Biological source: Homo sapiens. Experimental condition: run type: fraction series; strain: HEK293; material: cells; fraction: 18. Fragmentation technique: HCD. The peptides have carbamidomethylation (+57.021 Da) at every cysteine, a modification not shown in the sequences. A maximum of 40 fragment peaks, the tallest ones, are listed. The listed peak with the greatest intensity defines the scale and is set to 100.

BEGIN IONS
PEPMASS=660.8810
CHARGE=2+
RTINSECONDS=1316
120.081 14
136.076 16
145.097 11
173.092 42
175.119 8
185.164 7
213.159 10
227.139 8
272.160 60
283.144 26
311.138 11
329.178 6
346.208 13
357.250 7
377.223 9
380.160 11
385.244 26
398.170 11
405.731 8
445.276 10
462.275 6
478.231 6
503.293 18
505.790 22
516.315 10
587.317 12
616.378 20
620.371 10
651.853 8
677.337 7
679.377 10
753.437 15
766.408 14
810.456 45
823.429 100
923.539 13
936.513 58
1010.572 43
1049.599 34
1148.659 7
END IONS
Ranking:
1) TAVLLGSYAVQAK, probability 99%
Molecular formula: C60H101N15O18
Calculated mass: 1319.7449 Da
Backbone bonds with an ion: 9 of 12
Order taken from the database: T1-A2, Q11-K13
Fragment matches:
346.208,y3
445.276,y4
516.315,y5
679.377,y6
766.408,y7
823.429,y8
936.513,y9
1049.599,y10
1148.659,y11
173.092,b2
272.160,b3
385.244,b4
329.178,y3-NH3
145.097,a2
357.250,a4
185.164,int. VL-CO
213.159,int. VL
136.076,imm. Y